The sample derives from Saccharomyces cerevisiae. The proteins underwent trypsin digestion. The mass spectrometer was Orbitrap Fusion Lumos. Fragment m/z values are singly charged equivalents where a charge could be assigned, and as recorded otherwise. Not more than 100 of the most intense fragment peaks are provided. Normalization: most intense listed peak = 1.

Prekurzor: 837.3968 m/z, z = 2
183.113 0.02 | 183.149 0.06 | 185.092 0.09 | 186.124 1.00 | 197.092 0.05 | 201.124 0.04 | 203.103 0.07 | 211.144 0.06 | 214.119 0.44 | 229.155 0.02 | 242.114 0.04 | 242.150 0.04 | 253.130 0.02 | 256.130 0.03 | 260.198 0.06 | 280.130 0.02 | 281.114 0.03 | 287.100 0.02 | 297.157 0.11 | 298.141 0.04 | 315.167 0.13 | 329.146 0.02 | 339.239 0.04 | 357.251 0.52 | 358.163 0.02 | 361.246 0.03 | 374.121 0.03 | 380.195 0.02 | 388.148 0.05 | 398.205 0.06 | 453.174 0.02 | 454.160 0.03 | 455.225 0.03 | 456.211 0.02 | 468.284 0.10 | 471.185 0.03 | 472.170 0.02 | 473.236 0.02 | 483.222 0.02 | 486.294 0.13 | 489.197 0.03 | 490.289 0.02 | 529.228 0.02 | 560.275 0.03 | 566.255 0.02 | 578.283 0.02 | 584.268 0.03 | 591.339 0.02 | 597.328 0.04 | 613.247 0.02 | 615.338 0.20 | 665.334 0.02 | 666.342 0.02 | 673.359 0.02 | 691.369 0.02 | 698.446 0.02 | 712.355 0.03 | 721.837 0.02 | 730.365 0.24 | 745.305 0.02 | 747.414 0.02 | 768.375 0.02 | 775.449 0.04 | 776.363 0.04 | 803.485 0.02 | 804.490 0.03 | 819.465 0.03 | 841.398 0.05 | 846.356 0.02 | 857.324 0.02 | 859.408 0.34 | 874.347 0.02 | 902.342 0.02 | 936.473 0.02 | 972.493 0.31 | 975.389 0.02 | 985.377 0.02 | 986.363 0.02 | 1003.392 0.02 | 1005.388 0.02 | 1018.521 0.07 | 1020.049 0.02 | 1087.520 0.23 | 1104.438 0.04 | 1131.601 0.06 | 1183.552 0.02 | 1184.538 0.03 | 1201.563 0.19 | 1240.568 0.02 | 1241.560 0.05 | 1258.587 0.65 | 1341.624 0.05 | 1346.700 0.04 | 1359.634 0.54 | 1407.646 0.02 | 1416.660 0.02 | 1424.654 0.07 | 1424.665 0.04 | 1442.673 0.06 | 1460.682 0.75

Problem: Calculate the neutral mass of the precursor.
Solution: It comes to 1672.779 Da, via (m/z − 1.00728) × 2.

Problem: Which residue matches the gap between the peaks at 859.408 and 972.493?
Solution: The gap equals 113.085 and corresponds to leucine or isoleucine (L/I), which has a residue mass of 113.084.

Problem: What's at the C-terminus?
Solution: Residue: lysine (K).

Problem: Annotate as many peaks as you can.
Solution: 260.198 is y(2) +LK | 357.251 is y(3) +P | 486.294 is y(4) +E | 615.338 is y(5) +E | 730.365 is y(6) +D | 859.408 is y(7) +E | 972.493 is y(8) +L | 1087.520 is y(9) +D | 1201.563 is y(10) +N | 1258.587 is y(11) +G | 1359.634 is y(12) +T | 1460.682 is y(13) +T | 214.119 is b(2) +NV | 315.167 is b(3) +T | 473.236 is b(5) +TG | 339.239 is y(3)-H2O | 468.284 is y(4)-H2O | 597.328 is y(5)-H2O | 712.355 is y(6)-H2O | 841.398 is y(7)-H2O | 1183.552 is y(10)-H2O | 1184.538 is y(10)-NH3 | 1240.568 is y(11)-H2O | 1241.560 is y(11)-NH3 | 1341.624 is y(12)-H2O | 1442.673 is y(13)-H2O | 721.837 is y(13)-H2O^2 | 197.092 is b(2)-NH3 | 297.157 is b(3)-H2O | 298.141 is b(3)-NH3 | 398.205 is b(4)-H2O | 455.225 is b(5)-H2O | 456.211 is b(5)-NH3 | 186.124 is a(2) | 183.113 is int(VT-H2O) | 183.149 is int(PL-CO) | 185.092 is int(TT-H2O) | 201.124 is int(VT) | 203.103 is int(TT) | 211.144 is int(PL) | 287.100 is int(GND) | 358.163 is int(DLE) | 374.121 is int(EDE) | 388.148 is int(TGND)

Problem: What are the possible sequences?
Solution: NVTTGNDLEDEEPLK
Reliability: 99%

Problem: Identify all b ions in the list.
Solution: b2, b3 and b5.

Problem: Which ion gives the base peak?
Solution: Assignment for m/z 186.124: a(2), i.e. the first 2 residues (NV), charge 1+, minus CO.

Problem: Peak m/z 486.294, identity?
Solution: The peak at m/z 486.294 comes from y(4), that is, the last 4 residues (EPLK), charge 1+.